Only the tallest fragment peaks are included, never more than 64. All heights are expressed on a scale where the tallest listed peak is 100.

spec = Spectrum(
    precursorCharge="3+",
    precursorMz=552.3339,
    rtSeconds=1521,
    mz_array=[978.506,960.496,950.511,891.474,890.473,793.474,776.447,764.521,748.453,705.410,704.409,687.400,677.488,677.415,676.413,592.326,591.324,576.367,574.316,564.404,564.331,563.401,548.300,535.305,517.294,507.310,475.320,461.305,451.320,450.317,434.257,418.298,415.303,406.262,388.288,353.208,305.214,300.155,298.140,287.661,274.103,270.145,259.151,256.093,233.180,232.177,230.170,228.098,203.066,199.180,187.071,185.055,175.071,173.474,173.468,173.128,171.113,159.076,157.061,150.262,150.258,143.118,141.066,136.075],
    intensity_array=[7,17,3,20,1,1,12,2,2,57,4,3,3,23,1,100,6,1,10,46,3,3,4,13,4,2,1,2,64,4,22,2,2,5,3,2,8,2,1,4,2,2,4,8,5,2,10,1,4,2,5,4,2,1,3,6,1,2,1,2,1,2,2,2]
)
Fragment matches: 592.33 is b3, 451.32 is y1, 705.41 is b4, 564.40 is y2, 677.42 is a4, 434.26 is b1, 891.47 is b6, 960.50 is b7-H2O, 535.31 is b2, 776.45 is b5, 574.32 is b3-H2O, 305.21 is whole tag, 256.09 is int(ADS-H2O), 978.51 is b7, 406.26 is a1, 187.07 is int(AD), 517.29 is b2-H2O, 203.07 is int(DS), 185.06 is int(DS-H2O), 564.33 is a3, 677.49 is y3, 687.40 is b4-H2O, 950.51 is a7, 274.10 is int(ADS), 507.31 is a2, 300.16 is int(LAD), 141.07 is int(TG-H2O), 143.12 is int(GL-CO), 748.45 is a5, 764.52 is y4, 175.07 is int(DS-CO), 159.08 is int(TG), 171.11 is int(GL)
Proposed sequence: (itraq8)-ETGLADSLLK(itraq8)
Match confidence: near certain
Chemical formula: C59[13C]14H127N17[15N]2O23; Monoisotopic mass: 1653.9763 Da; Intensity explained: 84%; Bond coverage: 9 of 9; Source protein: Gamma-glutamyl phosphate reductase (PRO2, P54885); Location: 57-66; Organism: Saccharomyces cerevisiae; Neutral mass: 1653.980 Da

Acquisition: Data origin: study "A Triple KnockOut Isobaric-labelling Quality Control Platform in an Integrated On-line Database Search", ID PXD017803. The sample comes from Saccharomyces cerevisiae. Proteolytic enzyme: trypsin. Fragmentation was carried out by HCD.